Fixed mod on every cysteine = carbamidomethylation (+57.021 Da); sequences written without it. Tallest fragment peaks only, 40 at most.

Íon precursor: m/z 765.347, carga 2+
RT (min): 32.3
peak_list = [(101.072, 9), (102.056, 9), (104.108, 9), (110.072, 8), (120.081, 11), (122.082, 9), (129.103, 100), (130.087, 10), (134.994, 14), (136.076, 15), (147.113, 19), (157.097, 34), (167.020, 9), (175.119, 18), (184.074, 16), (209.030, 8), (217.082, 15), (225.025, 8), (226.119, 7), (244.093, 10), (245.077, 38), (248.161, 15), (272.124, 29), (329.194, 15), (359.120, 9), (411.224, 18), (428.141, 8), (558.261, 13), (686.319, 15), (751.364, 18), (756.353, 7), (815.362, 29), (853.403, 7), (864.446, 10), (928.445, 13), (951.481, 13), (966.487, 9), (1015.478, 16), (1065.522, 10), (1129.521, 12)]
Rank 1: GVDENSIEQM[+15.9949]YTK, probability 99%
PTMs: oxidation on M10; Chemical formula: C63H100N16O26S; Backbone bonds with an ion: 11 of 12; Measured neutral mass: 1528.679 Da; Order not fixed by the main ion series: G1-V2
What each peak is:
| m/z | ion |
|---|---|
| 147.113 | y1+ |
| 248.161 | y2+ |
| 411.224 | y3+ |
| 558.261 | y4+ |
| 686.319 | y5+ |
| 815.362 | y6+ |
| 928.445 | y7+ |
| 1015.478 | y8+ |
| 1129.521 | y9+ |
| 157.097 | b2+ |
| 272.124 | b3+ |
| 130.087 | y1-NH3+ |
| 751.364 | y6-CH4SO+ |
| 864.446 | y7-CH4SO+ |
| 951.481 | y8-CH4SO+ |
| 1065.522 | y9-CH4SO+ |
| 129.103 | a2+ |
| 217.082 | int(DE-CO) |
| 244.093 | int(EN) |
| 245.077 | int(DE) |
| 359.120 | int(DEN) |
| 101.072 | Imm-Q |
| 102.056 | Imm-E |
| 136.076 | Imm-Y |

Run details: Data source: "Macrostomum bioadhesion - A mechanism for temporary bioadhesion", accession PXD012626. Organism of origin: Macrostomum lignano. The study identifies the proteins behind temporary adhesion in the flatworm Macrostomum lignano. Adhesive footprints from intact and tail-amputated worms, deglycosylated tail tissue, and lectin PNA pull-downs with blocked-lectin controls were analysed by LC-MS/MS after digestion with different proteases. Sample conditions: strain: DV1. Enzyme used for proteolysis: trypsin. The instrument in this experiment was Q Exactive; ions were fragmented by HCD.